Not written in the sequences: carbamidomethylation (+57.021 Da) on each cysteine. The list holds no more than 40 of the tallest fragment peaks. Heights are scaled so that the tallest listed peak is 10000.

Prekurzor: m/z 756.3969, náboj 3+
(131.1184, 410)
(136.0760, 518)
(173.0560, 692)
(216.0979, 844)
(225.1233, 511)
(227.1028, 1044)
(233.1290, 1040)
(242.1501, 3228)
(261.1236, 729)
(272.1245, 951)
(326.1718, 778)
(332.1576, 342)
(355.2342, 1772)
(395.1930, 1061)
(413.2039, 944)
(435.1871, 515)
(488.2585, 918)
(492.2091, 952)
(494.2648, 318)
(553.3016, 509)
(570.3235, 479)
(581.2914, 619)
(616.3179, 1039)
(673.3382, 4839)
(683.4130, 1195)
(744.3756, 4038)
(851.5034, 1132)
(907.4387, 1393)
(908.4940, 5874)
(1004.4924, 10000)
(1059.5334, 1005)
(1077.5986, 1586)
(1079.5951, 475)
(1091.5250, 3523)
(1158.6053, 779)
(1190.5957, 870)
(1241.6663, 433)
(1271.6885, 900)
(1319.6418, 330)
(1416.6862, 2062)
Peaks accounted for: {"136.0760": "imm Y", "216.0979": "internal SGA", "225.1233": "b2-NH3", "227.1028": "internal PE", "233.1290": "internal PY-CO", "242.1501": "b2", "261.1236": "internal PY", "326.1718": "internal PEV", "355.2342": "b3", "395.1930": "internal PAPE", "413.2039": "internal PEVS", "488.2585": "y6", "494.2648": "internal PAPEV", "581.2914": "internal PAPEVS", "616.3179": "y8", "673.3382": "y9", "683.4130": "b7", "744.3756": "y10", "851.5034": "b9", "907.4387": "y11", "1004.4924": "y12", "1077.5986": "b11", "1091.5250": "y13", "1190.5957": "y14", "1319.6418": "y15", "1416.6862": "y16"}
Peptide: LQLLSGAPAPEVSPYAGGAGGAGAR, near certain
Modified residues: none; Chemical formula: C99H159N29O32; Monoisotopic mass: 2266.1706 Da; Precursor neutral mass: 2266.169 Da

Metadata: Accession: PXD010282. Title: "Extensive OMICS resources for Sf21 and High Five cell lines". Species listed for the study: Spodoptera frugiperda and Trichoplusia ni. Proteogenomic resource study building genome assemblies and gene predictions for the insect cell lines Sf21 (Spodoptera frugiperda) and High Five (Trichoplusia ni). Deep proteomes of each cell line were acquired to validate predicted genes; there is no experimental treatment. Sample details: strain: High Five; material: cells; extract: tryptic peptides, high pH reversed-phase prefractionated; method: MaxQuant Andromeda peak list, HCD FTMS. Proteolytic enzyme: trypsin. Fragment peaks have been charge-reduced to 1+ wherever their charge could be determined.